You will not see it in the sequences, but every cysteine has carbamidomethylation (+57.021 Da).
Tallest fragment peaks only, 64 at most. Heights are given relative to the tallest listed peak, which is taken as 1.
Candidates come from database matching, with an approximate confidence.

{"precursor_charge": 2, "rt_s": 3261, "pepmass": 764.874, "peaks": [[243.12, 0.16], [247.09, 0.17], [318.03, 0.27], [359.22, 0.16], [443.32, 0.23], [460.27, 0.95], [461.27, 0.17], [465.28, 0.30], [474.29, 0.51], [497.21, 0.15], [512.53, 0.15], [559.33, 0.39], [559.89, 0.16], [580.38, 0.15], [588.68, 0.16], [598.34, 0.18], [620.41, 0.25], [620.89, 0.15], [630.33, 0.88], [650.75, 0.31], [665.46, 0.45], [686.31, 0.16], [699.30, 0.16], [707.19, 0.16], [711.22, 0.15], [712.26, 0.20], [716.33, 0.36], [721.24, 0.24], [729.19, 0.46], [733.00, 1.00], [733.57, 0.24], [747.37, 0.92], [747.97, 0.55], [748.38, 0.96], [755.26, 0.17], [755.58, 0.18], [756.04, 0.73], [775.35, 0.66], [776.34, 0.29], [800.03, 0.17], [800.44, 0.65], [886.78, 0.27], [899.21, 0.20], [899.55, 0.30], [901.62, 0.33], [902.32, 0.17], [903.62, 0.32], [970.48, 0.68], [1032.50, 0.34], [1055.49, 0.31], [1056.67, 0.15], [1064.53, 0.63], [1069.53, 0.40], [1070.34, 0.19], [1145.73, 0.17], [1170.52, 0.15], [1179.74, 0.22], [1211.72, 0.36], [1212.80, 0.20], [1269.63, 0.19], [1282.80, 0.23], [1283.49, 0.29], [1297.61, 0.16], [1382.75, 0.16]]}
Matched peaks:
- 460.27: y4
- 559.33: y5
- 630.33: y6
- 800.44: y8
- 901.62: y9
- 1064.53: y10
- 1211.72: y11
- 1282.80: y12
- 247.09: b2
- 318.03: b3
- 465.28: b4
- 729.19: b6
- 899.55: b8
- 970.48: b9
- 1069.53: b10
- 1382.75: b13
- 243.12: y2-H2O
- 443.32: y4-NH3
- 711.22: b6-H2O
- 756.04: precursor-H2O++
- 461.27: y4 isotope
- 1070.34: b10 isotope
- 1212.80: y11 isotope
Candidate: M[+15.9949]VAM[+15.9949]YTGIAVQANK
Reliability: 0.99
Chemical formula: C65H109N17O21S2; Monoisotopic mass: 1527.7425 Da; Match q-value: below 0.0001; Organism: Prymnesium parvum; Residues the ladder does not order: M1-V2, G7-I8, Q11-N13

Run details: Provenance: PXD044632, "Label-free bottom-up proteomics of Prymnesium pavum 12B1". The sample material stems from Prymnesium parvum. Digestion was done with trypsin. MS2 spectra: CID, acquired on Orbitrap Fusion. Fragment m/z values are accurate only to about 0.5.